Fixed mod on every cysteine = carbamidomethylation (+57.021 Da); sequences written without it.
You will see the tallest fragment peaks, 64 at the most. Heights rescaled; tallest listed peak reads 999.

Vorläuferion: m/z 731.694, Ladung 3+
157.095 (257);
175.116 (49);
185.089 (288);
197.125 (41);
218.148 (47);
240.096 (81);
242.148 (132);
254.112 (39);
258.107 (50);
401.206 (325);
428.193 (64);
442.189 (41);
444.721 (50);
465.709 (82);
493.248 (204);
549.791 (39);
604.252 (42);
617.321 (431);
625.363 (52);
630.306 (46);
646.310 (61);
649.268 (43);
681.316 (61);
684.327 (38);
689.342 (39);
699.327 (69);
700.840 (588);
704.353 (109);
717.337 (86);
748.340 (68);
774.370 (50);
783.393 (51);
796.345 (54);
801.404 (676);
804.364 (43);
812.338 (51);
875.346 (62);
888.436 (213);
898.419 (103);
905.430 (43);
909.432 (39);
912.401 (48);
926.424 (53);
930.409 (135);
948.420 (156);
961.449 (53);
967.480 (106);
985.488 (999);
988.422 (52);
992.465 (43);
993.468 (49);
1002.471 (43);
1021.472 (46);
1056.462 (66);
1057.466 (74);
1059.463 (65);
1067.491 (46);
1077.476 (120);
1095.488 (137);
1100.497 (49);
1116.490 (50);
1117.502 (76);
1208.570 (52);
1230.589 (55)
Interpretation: SPSSTSGLSSGFLPSPSPSQSAK (confidence 99%)
Mods: none | Chemical formula: C93H149N25O36 | Bond coverage: 12 of 22 | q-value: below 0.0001 | From protein: Coronin (CORO7, A0A671Y994) | Species: Sparus aurata | Order not fixed by the main ion series: S1-P2, S3-G7, S10-G11, P18-S21, A22-K23
Assigned peaks: 157.095 = a2 | 185.089 = b2 | 218.148 = y2 | 254.112 = b3-H2O | 401.206 = y8 2+ | 442.189 = b5-H2O | 444.721 = y9 2+ | 493.248 = y10 2+ | 549.791 = y11 2+ | 604.252 = b7 | 617.321 = y6 | 689.342 = a8 | 699.327 = b8-H2O | 704.353 = y7 | 717.337 = b8 | 783.393 = y8-H2O | 801.404 = y8 | 804.364 = b9 | 888.436 = y9 | 930.409 = b11-H2O | 948.420 = b11 | 967.480 = y10-H2O | 985.488 = y10 | 1067.491 = a12 | 1077.476 = b12-H2O | 1095.488 = b12 | 1208.570 = b13

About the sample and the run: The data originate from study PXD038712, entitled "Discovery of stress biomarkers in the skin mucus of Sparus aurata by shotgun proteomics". Sample source (organism): Sparus aurata. The digestion used trypsin. Spectra from Q Exactive.